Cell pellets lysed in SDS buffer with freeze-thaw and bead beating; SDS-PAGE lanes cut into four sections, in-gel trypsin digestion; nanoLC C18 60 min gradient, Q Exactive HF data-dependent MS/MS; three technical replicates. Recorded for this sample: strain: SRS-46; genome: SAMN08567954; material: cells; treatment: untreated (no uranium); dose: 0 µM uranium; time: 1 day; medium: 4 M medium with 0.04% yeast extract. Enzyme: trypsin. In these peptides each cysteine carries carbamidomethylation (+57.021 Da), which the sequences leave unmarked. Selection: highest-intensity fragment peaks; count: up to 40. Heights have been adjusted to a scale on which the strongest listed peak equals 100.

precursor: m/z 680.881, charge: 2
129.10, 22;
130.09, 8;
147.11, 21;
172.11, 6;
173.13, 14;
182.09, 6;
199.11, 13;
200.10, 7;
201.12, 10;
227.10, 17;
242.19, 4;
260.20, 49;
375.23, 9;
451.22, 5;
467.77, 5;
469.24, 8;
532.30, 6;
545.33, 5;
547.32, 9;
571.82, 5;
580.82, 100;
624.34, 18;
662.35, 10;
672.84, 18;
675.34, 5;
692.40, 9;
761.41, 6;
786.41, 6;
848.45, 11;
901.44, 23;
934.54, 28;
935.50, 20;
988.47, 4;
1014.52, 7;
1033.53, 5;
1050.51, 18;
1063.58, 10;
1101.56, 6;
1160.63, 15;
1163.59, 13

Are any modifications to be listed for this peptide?
No, nothing to report.

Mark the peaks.
147.11 -> y1+ +K, 260.20 -> y2+ +L, 375.23 -> y3+ +D, 545.33 -> y5+ +AV, 692.40 -> y6+ +F, 934.54 -> y9+ +GGK, 467.77 -> y9++, 1063.58 -> y10+ +E, 532.30 -> y10++, 1160.63 -> y11+ +P, 580.82 -> y11++, 624.34 -> y12++ +S, 201.12 -> b2+ +LS, 1101.56 -> b11+, 129.10 -> y1-H2O+, 130.09 -> y1-NH3+, 242.19 -> y2-H2O+, 571.82 -> y11-H2O++, 173.13 -> a2+, 199.11 -> int. PE-CO, 227.10 -> int. PE, 469.24 -> int. PEGGK

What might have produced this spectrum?
LSPEGGKFAVDLK
ID confidence: very high, 99%
Also possible: none
Probable co-eluting peptide: QAIDSSVDATLSR [z=2] - 200.10 -> b2+, 547.32 -> y5+, 662.35 -> y6+, 761.41 -> y7+, 848.45 -> y8+, 1050.51 -> y10+, 1163.59 -> y11+